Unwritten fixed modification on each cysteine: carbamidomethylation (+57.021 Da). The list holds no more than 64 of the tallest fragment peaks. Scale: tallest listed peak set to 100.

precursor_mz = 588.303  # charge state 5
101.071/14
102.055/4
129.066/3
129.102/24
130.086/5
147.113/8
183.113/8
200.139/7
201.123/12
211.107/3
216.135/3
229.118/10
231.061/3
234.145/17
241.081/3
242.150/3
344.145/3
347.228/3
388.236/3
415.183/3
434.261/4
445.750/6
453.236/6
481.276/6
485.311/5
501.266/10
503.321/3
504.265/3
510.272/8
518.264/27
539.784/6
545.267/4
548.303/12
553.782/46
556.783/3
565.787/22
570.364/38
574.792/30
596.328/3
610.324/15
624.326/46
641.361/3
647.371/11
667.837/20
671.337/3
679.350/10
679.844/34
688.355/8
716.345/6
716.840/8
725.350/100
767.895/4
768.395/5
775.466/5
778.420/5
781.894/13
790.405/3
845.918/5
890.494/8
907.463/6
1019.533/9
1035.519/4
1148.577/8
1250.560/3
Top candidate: KALQEAHQ(+0.98)QALDDLQVEEDKVNSLSK
How sure: strong, 90%
Lower-ranked matches: KALQEAHQQ(+0.98)ALDDLQVEEDKVNSLSK (very weak, 10%)
The fragments leave the site open.
Mods: deamidation on Q8
Molecular formula: C124H205N35O47
Calculated mass: 2936.4727 Da
Cleavages seen: 21 of 25
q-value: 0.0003
Source protein: Myosin-6 (MYH6, P13533)
Location: 999-1024
Ions assigned under the best match: 147.113 -> y1, 234.145 -> y2, 347.228 -> y3, 434.261 -> y4, 548.303 -> y5, 647.371 -> y6, 775.466 -> y7, 388.236 -> y7++, 890.494 -> y8, 445.750 -> y8++, 1019.533 -> y9, 510.272 -> y9++, 1148.577 -> y10, 574.792 -> y10++, 624.326 -> y11++, 688.355 -> y12++, 200.139 -> b2, 641.361 -> b6, 778.420 -> b7, 907.463 -> b8, 1035.519 -> b9, 518.264 -> b9++, 553.782 -> b10++, 610.324 -> b11++, 667.837 -> b12++, 725.350 -> b13++, 781.894 -> b14++, 845.918 -> b15++, 129.102 -> y1-H2O, 130.086 -> y1-NH3, 216.135 -> y2-H2O, 501.266 -> y9-H2O++, 565.787 -> y10-H2O++, 679.350 -> y12-H2O++, 679.844 -> y12-NH3++, 183.113 -> b2-NH3, 545.267 -> b10-NH3++, 716.345 -> b13-H2O++, 716.840 -> b13-NH3++, 201.123 -> internal-SL, 229.118 -> internal-LD, 231.061 -> internal-DD, 242.150 -> internal-LQ, 344.145 -> internal-LDD, 415.183 -> internal-ALDD, 101.071 -> imm(Q), 102.055 -> imm(E)

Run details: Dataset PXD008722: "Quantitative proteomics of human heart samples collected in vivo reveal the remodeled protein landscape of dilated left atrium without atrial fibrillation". The sample was sourced from Homo sapiens. The sample: material: right atrium biopsy; clinical group: mitral valve regurgitation; fraction: 11. Enzyme: trypsin. The spectra come from Q Exactive, and fragmentation was by HCD.